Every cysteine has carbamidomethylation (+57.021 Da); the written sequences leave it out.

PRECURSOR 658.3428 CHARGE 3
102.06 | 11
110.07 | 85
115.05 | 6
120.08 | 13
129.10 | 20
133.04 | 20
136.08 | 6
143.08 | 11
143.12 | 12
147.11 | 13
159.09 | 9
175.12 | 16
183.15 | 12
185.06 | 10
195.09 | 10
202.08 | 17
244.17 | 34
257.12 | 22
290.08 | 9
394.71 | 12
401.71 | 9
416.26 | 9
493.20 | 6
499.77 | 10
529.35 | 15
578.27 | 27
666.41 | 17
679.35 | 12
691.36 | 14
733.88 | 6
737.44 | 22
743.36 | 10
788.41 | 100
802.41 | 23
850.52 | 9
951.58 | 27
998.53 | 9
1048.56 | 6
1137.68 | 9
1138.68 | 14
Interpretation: [Carbamyl]-VNIHGGAVSLGHPIGMSGAR (confidence 0.35); else something else (confidence 0.65)
Precursor neutral mass: 1972.007 Da
Peak assignments:
102.06 | 11 "unassigned"
110.07 | 85 "imm. H"
115.05 | 6 "GG internal"
120.08 | 13 "unassigned"
129.10 | 20 "unassigned"
133.04 | 20 "unassigned"
136.08 | 6 "unassigned"
143.08 | 11 "b1+"
143.12 | 12 "unassigned"
147.11 | 13 "unassigned"
159.09 | 9 "unassigned"
175.12 | 16 "y1+"
183.15 | 12 "unassigned"
185.06 | 10 "unassigned"
195.09 | 10 "HG internal"
202.08 | 17 "unassigned"
244.17 | 34 "unassigned"
257.12 | 22 "b2+"
290.08 | 9 "unassigned"
394.71 | 12 "y8++"
401.71 | 9 "unassigned"
416.26 | 9 "unassigned"
493.20 | 6 "unassigned"
499.77 | 10 "unassigned"
529.35 | 15 "unassigned"
578.27 | 27 "y6+"
666.41 | 17 "unassigned"
679.35 | 12 "unassigned"
691.36 | 14 "y7+"
733.88 | 6 "y16++"
737.44 | 22 "unassigned"
743.36 | 10 "unassigned"
788.41 | 100 "y8+"
802.41 | 23 "y17++"
850.52 | 9 "unassigned"
951.58 | 27 "unassigned"
998.53 | 9 "unassigned"
1048.56 | 6 "b11+"
1137.68 | 9 "unassigned"
1138.68 | 14 "unassigned"

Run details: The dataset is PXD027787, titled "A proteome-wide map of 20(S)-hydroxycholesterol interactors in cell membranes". Species of origin: Mus musculus. Recorded for this sample: strain: NIH3T3; material: cell lysate; extract: biotinylated 20(S)-hydroxycholesterol probe pulldown. Enzymatic digestion was performed using trypsin. Fragmented by HCD.